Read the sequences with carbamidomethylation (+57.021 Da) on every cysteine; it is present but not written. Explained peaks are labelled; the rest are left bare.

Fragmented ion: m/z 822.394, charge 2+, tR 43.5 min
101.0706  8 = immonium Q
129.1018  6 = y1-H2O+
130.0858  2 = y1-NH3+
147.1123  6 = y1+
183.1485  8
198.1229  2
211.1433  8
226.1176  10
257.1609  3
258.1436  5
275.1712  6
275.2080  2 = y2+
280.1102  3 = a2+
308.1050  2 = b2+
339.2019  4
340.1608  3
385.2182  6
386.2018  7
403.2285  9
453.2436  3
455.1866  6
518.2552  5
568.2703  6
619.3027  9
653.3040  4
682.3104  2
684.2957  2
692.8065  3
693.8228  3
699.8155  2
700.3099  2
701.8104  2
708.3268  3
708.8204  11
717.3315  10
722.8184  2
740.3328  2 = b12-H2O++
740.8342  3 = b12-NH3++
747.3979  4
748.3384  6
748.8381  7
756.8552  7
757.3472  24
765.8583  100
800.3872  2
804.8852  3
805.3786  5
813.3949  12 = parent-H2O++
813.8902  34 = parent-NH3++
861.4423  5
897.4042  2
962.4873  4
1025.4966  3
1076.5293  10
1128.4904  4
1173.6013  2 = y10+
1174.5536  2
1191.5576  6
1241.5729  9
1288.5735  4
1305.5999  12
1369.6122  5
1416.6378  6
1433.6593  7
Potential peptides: {"CFYALEQDRADKK": "probable, 90%"}
Mods: only the fixed ones
Molecular formula: C71H110N20O23S
Explained intensity: 18%
Bond coverage: 4 of 12
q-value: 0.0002
Measured neutral mass: 1642.773 Da

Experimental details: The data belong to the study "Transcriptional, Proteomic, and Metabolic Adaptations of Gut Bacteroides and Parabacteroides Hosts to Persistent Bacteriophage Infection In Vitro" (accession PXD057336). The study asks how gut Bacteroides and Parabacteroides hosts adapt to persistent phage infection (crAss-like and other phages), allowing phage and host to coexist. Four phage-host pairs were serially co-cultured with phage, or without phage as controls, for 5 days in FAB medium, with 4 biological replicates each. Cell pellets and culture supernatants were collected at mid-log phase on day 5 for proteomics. Peptides were generated by digestion with trypsin. Run on Orbitrap Exploris 480, fragmented with HCD.